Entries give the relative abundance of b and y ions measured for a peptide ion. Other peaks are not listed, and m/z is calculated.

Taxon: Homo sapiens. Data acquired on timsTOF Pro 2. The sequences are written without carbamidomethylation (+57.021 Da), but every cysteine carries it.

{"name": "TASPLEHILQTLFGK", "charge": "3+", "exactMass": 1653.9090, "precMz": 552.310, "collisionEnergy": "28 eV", "masses": [351.203,464.287,528.814,565.334,593.335,649.877,693.393,698.403,741.919,777.438,806.477], "heights": [301,313,687,120,241,626,650,301,1000,626,253], "annotation": ["y3","y4","y9^2+","y5","y10^2+","y11^2+","y6","y12^2+","y13^2+","y14^2+","y7"]}

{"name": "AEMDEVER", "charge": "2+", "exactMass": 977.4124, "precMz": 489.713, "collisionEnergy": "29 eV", "masses": [201.087,304.162,403.230,447.154,532.273,576.197,647.299,778.340,907.383], "heights": [174,208,288,267,559,51,572,1000,47], "annotation": ["b2","y2","y3","b4","y4","b5","y5","y6","y7"]}

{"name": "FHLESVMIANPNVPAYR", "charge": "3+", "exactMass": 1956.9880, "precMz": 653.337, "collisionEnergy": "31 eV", "masses": [285.135,398.219,408.722,409.219,422.705,465.743,479.247,501.262,506.272,514.765,527.261,571.787,605.341,614.293,620.313,713.362,719.383,775.395,816.436,844.402,930.479,957.486,1001.516,1028.523,1114.600], "heights": [179,150,814,600,393,471,586,507,1000,200,243,386,229,179,171,329,386,257,771,286,329,271,286,336,207], "annotation": ["b2","b3","y7^2+","y3","b7^2+","y8^2+","b8^2+","y9^2+","y4","b9^2+","b4","b10^2+","y5","b5","b11^2+","b6","y6","b14^2+","y7","b7","y8","b8","y9","b9","y10"]}

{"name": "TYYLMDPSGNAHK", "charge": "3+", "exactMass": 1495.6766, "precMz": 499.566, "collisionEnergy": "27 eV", "masses": [265.118,355.683,428.182,469.252,478.716,526.273,535.258,710.358,825.385,956.425], "heights": [329,900,400,943,657,357,1000,729,357,329], "annotation": ["b2","y7^2+","b3","y4","y9^2+","y5","y10^2+","y7","y8","y9"]}

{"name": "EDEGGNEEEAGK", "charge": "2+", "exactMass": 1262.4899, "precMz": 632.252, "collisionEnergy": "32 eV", "masses": [245.077,275.171,374.119,404.214,431.141,533.257,602.205,662.299,776.342,833.364,860.290,890.385,1019.428], "heights": [428,804,554,518,500,768,518,411,839,1000,786,786,393], "annotation": ["b2","y3","b3","y4","b4","y5","b6","y6","y7","y8","b8","y9","y10"]}

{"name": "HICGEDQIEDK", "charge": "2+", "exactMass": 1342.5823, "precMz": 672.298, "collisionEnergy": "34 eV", "masses": [251.150,262.140,391.182,411.181,468.202,504.266,597.245,632.325,712.272,747.352,840.331,933.416,953.415,1082.457,1093.447,1206.531], "heights": [1000,618,673,182,655,436,782,691,200,418,491,418,509,891,455,509], "annotation": ["b2","y2","y3","b3","b4","y4","b5","y5","b6","y6","b7","y8","b8","b9","y9","y10"]}

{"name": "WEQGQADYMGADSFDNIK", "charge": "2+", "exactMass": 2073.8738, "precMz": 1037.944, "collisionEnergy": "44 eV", "masses": [260.197,316.129,374.240,444.188,489.267,501.209,629.268,636.335,700.305,723.367,815.332,838.394,909.431,966.453,978.395,1097.493,1109.436,1352.521,1446.621,1574.679], "heights": [537,432,558,800,253,126,1000,326,400,705,737,579,547,379,232,610,232,105,389,116], "annotation": ["y2","b2","y3","b3","y4","b4","b5","y5","b6","y6","b7","y7","y8","y9","b8","y10","b9","b12","y13","y14"]}

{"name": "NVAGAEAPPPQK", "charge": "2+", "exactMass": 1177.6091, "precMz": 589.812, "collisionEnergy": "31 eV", "masses": [214.119,285.156,342.177,372.224,413.214,469.277,542.257,566.330,613.294,637.367,766.409,837.446,894.468,965.505], "heights": [378,302,419,442,169,297,215,1000,192,291,267,87,291,256], "annotation": ["b2","b3","b4","y3","b5","y4","b6","y5","b7","y6","y7","y8","y9","y10"]}

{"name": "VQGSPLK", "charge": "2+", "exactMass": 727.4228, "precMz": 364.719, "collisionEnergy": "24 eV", "masses": [228.134,260.197,285.156,357.250,372.188,444.282,501.303,629.362], "heights": [333,471,150,693,261,1000,699,863], "annotation": ["b2","y2","b3","y3","b4","y4","y5","y6"]}

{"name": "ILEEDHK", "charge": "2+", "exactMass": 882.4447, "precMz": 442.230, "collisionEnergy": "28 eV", "masses": [284.172,399.199,528.241,657.284,770.368], "heights": [545,182,434,713,1000], "annotation": ["y2","y3","y4","y5","y6"]}

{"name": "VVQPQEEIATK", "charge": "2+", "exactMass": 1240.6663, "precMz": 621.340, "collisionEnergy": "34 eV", "masses": [248.160,319.198,327.203,432.282,552.314,561.324,690.367,818.425,915.478,994.520,1043.537], "heights": [388,373,716,880,642,731,373,702,1000,164,343], "annotation": ["y2","y3","b3","y4","b5","y5","y6","y7","y8","b9","y9"]}